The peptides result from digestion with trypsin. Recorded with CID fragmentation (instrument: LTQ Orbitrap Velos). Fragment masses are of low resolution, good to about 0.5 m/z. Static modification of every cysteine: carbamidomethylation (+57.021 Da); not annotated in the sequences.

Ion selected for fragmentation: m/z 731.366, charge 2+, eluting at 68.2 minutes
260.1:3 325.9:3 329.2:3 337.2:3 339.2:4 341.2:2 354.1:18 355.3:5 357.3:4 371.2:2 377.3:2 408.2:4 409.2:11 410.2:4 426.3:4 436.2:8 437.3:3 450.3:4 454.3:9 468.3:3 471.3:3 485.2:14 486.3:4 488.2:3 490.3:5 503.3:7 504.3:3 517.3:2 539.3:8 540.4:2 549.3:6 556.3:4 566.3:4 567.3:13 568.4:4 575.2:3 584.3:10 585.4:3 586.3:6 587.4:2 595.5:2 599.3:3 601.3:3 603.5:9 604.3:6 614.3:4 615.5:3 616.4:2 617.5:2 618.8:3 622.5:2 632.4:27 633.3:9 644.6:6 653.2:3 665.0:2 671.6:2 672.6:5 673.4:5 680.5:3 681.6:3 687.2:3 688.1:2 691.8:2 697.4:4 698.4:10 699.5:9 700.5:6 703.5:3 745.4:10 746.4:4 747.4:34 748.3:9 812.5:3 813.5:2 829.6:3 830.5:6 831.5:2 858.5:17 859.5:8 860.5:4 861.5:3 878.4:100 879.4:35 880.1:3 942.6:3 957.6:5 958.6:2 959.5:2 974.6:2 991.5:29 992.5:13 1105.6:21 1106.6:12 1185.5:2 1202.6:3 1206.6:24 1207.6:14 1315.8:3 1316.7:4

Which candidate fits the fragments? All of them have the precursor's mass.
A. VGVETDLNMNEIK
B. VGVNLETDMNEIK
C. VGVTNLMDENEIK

(C)

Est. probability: 99%
Identified fragments:
878.4,y7+
879.4,y7+ isotope
747.4,y6+
991.5,y8+
632.4,y5+
1206.6,y10+
1105.6,y9+
1207.6,y10+ isotope
567.3,b6-NH3+
992.5,y8+ isotope
1106.6,y9+ isotope
698.4,b7-NH3+
584.3,b6+
454.3,b5-NH3+
748.3,y6+ isotope
633.3,y5+ isotope
503.3,y4+
830.5,b8+
339.2,b4-H2O+
614.3,y5-H2O+
697.4,b7-H2O+
568.4,b6-NH3+ isotope
566.3,b6-H2O+
357.3,b4+
504.3,y4+ isotope
1202.6,b11+
812.5,b8-H2O+
471.3,b5+
329.2,a4+
585.4,b6+ isotope
1185.5,b11-NH3+
959.5,b9+
371.2,y3-H2O+
831.5,b8+ isotope